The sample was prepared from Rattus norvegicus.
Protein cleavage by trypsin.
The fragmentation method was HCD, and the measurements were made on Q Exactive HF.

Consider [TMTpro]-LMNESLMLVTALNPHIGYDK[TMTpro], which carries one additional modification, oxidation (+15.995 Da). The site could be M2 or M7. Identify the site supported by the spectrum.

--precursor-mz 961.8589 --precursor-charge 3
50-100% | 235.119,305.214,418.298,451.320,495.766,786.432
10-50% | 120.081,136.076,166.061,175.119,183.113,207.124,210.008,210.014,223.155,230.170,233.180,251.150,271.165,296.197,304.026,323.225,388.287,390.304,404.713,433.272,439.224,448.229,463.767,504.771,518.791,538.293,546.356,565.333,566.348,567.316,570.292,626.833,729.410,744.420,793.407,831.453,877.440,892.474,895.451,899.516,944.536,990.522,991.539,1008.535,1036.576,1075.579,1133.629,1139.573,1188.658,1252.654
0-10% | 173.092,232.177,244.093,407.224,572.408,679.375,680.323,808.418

What is seen for b2 at 565.333, b5 at 895.451 and b6 at 1008.535 fits M2 and does not fit M7. The peptide is [TMTpro]-LM[Oxidation]NESLMLVTALNPHIGYDK[TMTpro], with the modification on M2.

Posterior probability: 99%
Assignments: 451.320 -> y1 | 566.348 -> y2 | 729.410 -> y3 | 786.432 -> y4 | 899.516 -> y5 | 1036.576 -> y6 | 518.791 -> y6²⁺ | 1133.629 -> y7 | 567.316 -> y7²⁺ | 418.298 -> b1 | 565.333 -> b2 | 679.375 -> b3 | 808.418 -> b4 | 895.451 -> b5 | 1008.535 -> b6 | 1139.573 -> b7 | 1252.654 -> b8 | 744.420 -> b4-CH4SO | 831.453 -> b5-CH4SO | 877.440 -> b5-H2O | 944.536 -> b6-CH4SO | 990.522 -> b6-H2O | 1075.579 -> b7-CH4SO | 1188.658 -> b8-CH4SO | 390.304 -> a1 | 173.092 -> TA internal | 207.124 -> PH-CO internal | 223.155 -> HI-CO internal | 235.119 -> PH internal | 244.093 -> NE internal | 251.150 -> HI internal | 136.076 -> imm. Y | 305.214 -> tag ion